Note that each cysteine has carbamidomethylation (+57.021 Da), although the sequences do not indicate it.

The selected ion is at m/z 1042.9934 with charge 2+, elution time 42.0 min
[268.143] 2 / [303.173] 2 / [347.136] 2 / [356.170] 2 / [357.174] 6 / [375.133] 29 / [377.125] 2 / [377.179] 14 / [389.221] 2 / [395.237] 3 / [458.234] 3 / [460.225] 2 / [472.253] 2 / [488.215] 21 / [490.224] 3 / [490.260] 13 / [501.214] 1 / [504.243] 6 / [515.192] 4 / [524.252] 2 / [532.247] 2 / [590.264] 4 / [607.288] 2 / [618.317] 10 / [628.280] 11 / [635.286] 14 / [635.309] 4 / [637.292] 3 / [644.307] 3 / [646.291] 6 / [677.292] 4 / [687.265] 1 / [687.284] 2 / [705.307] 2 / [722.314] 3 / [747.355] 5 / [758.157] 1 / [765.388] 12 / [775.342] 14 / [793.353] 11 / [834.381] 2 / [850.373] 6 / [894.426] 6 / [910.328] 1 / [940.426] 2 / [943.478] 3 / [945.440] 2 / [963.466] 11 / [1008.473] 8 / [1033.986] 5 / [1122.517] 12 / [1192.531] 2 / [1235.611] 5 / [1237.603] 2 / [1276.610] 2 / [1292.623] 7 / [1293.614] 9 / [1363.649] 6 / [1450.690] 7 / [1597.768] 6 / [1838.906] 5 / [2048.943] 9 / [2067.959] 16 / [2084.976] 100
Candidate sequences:
  MDQLFSAGLNNEFQLSDR | near certain, 99%
Modified residues: none; Calculated mass: 2083.9633 Da; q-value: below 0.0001; Order not shown by the fragments: M1-D2, S16-R18
Explained peaks: 377.179 y3 +SDR, 490.260 y4 +L, 618.317 y5 +Q, 765.388 y6 +F, 894.426 y7 +E, 1008.473 y8 +N, 1122.517 y9 +N, 1235.611 y10 +L, 1292.623 y11 +G, 1363.649 y12 +A, 1450.690 y13 +S, 1597.768 y14 +F, 1838.906 y16 +QL, 375.133 b3 +MDQ, 488.215 b4 +L, 635.286 b5 +F, 722.314 b6 +S, 793.353 b7 +A, 850.373 b8 +G, 963.466 b9 +L, 472.253 y4-H2O, 775.342 b7-H2O, 945.440 b9-H2O, 347.136 a3, 460.225 a4, 607.288 a5, 1033.986 parent-H2O²⁺, 2084.976 parent, 357.174 int DQL, 389.221 int QLF, 504.243 int DQLF

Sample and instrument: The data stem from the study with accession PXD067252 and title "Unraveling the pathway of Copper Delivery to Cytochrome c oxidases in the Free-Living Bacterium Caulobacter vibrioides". organism=Caulobacter vibrioides NA1000. Experimental condition: strain: NA1000; material: whole cells. Enzyme: trypsin. Spectrometer: timsTOF Pro.